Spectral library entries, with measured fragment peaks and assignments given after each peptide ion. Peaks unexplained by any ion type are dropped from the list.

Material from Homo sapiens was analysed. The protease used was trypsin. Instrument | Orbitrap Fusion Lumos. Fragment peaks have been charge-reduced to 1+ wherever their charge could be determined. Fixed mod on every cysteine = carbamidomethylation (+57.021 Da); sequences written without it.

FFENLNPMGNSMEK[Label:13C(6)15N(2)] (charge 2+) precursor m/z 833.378
1371.6094 19 = y12
1242.5691 11 = y11
1128.5262 11 = y10
1015.4444 49 = y9
901.4008 100 = y8
765.3639 4 = b6
673.3035 11 = y6
651.3130 6 = b5
538.2292 3 = b4
502.2428 5 = y4
424.1879 4 = b3
391.1627 4 = internal FEN
295.1441 10 = b2
277.1184 4 = internal FE
267.1495 20 = a2
228.1342 2 = internal NL
155.1269 4 = y1
137.1164 3 = y1-H2O
120.0808 15 = imm(F)
Certainty: very strong, 99%

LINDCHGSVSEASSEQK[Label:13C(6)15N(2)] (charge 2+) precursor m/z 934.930
1642.6877 100 = y15
1586.6765 27 = b15
1413.6102 16 = y13
1283.5679 17 = b12
1253.5896 32 = y12
1212.5405 16 = b11
1116.5272 86 = y11
996.4564 20 = b9
925.9274 36 = prec-H2O++
873.4084 17 = y8
764.8256 10 = y14++
753.3364 16 = b6
586.2918 16 = y5
499.2640 8 = y4
283.1848 14 = y2
266.1592 20 = y2-NH3
265.1764 7 = y2-H2O
227.1756 7 = b2
199.1811 14 = a2
155.1273 10 = y1
137.1165 6 = y1-H2O
Certainty: very strong, 99%

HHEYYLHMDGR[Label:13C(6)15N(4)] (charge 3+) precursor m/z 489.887
1330.5890 54 = y10
1193.5286 29 = y9
1064.4847 15 = y8
843.3795 40 = b6
738.3607 16 = y6
730.2989 36 = b5
712.2801 30 = b5-H2O
625.2758 97 = y5
488.2169 48 = y4
275.1254 21 = b2
242.1491 39 = y2
185.1274 13 = y1
136.0757 27 = imm(Y)
110.0713 100 = imm(H)
Certainty: very strong, 99%